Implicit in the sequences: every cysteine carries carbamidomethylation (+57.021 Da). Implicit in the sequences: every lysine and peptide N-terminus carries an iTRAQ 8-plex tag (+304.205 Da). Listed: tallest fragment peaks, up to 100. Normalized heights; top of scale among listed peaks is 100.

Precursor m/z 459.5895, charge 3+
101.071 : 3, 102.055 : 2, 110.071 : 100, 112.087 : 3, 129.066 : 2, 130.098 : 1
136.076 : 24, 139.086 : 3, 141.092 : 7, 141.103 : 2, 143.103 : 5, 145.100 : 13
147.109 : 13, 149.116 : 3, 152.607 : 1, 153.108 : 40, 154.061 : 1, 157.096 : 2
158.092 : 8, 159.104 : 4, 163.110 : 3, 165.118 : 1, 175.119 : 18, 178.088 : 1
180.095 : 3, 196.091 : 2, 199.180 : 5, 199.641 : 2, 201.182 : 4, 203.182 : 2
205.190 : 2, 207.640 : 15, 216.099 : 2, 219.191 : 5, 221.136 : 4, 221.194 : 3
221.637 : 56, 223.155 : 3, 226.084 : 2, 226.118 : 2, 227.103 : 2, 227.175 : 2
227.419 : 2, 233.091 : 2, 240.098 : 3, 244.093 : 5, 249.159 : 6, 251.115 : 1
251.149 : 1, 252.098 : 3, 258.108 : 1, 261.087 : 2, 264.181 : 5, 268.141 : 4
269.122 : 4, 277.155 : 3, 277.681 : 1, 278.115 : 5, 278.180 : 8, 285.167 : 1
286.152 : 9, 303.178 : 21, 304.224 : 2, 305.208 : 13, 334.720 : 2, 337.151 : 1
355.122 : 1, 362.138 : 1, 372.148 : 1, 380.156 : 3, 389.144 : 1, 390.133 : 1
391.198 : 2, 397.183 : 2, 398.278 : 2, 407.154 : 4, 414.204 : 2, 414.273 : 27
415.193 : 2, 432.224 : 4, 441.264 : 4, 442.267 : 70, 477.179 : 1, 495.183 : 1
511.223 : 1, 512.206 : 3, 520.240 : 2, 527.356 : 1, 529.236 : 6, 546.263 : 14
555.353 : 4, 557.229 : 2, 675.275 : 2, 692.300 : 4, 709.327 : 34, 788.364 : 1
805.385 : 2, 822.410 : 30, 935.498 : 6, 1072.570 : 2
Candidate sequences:
* HILYNEQR, 99%
PTMs: only the fixed ones; Elemental formula: C54[13C]7H97N18[15N]O17; Calculated monoisotopic mass: 1375.7515 Da; Mass error: -3.5 ppm; Cleavages seen: 7 of 7
Identified fragments: 175.119 [y1]; 303.178 [y2]; 432.224 [y3]; 546.263 [y4]; 709.327 [y5]; 822.410 [y6]; 935.498 [y7]; 442.267 [b1]; 221.637 [b1^2+]; 555.353 [b2]; 278.180 [b2^2+]; 334.720 [b3^2+]; 158.092 [y1-NH3]; 285.167 [y2-H2O]; 286.152 [y2-NH3]; 414.204 [y3-H2O]; 415.193 [y3-NH3]; 529.236 [y4-NH3]; 692.300 [y5-NH3]; 805.385 [y6-NH3]; 414.273 [a1]; 527.356 [a2]; 199.180 [internal-IL-CO]; 216.099 [internal-NE-CO]; 226.084 [internal-NE-H2O]; 227.175 [internal-IL]; 240.098 [internal-EQ-H2O]; 244.093 [internal-NE]; 249.159 [internal-LY-CO]; 258.108 [internal-EQ]; 277.155 [internal-LY]; 278.115 [internal-YN]; 372.148 [internal-NEQ]; 389.144 [internal-YNE-H2O]; 391.198 [internal-LYN]; 407.154 [internal-YNE]; 520.240 [internal-LYNE]; 101.071 [imm Q]; 102.055 [imm E]; 110.071 [imm H]; 112.087 [imm R-NH3]; 136.076 [imm Y]

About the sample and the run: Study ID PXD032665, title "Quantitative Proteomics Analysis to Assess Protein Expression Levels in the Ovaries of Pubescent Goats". Sample from Capra hircus. The sample: strain: Anhui white goat; material: ovary; itraq mix: prepubertal and pubertal ovaries. The proteins had been digested by trypsin. Instrument for these spectra: Q Exactive HF.